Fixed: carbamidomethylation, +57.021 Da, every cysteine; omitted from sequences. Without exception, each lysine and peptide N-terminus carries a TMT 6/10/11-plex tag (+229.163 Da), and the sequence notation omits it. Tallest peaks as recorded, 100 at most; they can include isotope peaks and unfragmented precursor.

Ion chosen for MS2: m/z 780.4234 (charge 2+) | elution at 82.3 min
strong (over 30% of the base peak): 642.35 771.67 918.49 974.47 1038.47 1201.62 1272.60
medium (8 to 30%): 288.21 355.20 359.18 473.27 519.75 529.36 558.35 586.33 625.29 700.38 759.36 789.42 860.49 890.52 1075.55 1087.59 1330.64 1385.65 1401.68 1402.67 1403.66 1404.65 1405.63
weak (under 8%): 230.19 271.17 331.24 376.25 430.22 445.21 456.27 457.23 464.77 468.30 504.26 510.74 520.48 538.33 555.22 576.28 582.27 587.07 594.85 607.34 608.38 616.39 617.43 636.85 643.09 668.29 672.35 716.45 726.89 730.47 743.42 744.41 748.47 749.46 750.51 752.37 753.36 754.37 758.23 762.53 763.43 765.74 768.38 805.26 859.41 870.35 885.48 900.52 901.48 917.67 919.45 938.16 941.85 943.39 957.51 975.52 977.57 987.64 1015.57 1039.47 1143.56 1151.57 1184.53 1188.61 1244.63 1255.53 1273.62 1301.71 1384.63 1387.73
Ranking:
* ENINAFPQEIR, 0.99
Chemical formula: C66[13C]4H111N18[15N]O21
Monoisotopic mass: 1558.8306 Da
Mass error: +1.0 ppm
Bond coverage: 10 of 10
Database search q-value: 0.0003
Source protein: Cysteine-rich DPF motif domain-containing protein 1 (CDPF1, Q6NVV7)
Precursor neutral mass: 1558.832 Da
Order not shown by the fragments: none
Ions assigned: b6 (918.49), p-H2O 2+ (771.67), b9 (1272.60), y5 (642.35), y10 (1201.62), y8 (974.47), b4 (700.38), y2 (288.21), b2 (473.27), y7 (860.49), b3 (586.33), y9 (1087.59), y5-NH3 (625.29), y6 (789.42), b10 (1385.65), a3 (558.35), a6 (890.52), b1 (359.18), b8 (1143.56), a5 (743.42), b6-NH3 (901.48), a1 (331.24), b9-NH3 (1255.53), y10-NH3 (1184.53), y8-NH3 (957.51), a9 (1244.63), b6 isotope (919.45), a2 (445.21), a4 (672.35), b9 isotope (1273.62), b7 (1015.57), b5-NH3 (754.37), b2-NH3 (456.27), y8 isotope (975.52), b5-H2O (753.36), b6-H2O (900.52), y2-NH3 (271.17)

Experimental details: Organism(s): Homo sapiens. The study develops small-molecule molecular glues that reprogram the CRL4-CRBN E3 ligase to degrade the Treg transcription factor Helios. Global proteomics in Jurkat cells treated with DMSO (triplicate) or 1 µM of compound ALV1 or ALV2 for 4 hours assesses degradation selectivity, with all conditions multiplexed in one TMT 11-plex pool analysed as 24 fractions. Recorded for this sample: run type: fraction series; strain: Jurkat; material: cells; health: T-cell acute lymphoblastic leukemia cell line; time: 4 hours; tmt channels: vehicle (DMSO) x3, ALV1 1 µM, ALV2 1 µM; fraction: 7. Digestion of the proteins employed trypsin. Instrument: Orbitrap Fusion Lumos (fragmentation by CID). Low-resolution MS/MS; allow 0.5 m/z on fragment masses.